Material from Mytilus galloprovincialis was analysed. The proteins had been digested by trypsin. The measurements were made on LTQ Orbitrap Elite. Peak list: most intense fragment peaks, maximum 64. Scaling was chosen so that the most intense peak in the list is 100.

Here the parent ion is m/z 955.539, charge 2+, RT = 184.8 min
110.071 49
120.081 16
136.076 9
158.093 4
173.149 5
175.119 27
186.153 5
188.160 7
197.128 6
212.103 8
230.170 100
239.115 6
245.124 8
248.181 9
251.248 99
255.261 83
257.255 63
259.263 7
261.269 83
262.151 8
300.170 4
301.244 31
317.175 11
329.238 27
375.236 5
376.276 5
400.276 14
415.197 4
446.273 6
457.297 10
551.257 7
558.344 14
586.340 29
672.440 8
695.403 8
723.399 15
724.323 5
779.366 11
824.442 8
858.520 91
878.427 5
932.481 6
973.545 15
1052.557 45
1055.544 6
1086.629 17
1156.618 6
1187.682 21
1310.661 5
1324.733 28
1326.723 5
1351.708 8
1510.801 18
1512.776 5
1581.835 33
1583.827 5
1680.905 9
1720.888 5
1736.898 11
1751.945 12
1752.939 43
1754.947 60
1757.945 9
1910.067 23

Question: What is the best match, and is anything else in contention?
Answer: (+229.16)-VAGEHTLDWLLAISR - 99%

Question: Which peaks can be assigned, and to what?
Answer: 230.170 is whole tag; 858.520 is y7; 110.071 is imm H; 1052.557 is b8; 1581.835 is y14; 301.244 is a1; 586.340 is b4; 1324.733 is y11; 329.238 is b1; 175.119 is y1; 1910.067 is p; 1187.682 is y10; 1510.801 is y13; 1086.629 is y9; 973.545 is y8; 723.399 is b5; 400.276 is b2; 558.344 is a4; 457.297 is b3; 824.442 is b6; 672.440 is y6; 262.151 is y2; 695.403 is a5; 245.124 is y2-NH3; 446.273 is y4; 375.236 is y3; 158.093 is y1-NH3; 415.197 is internal LDW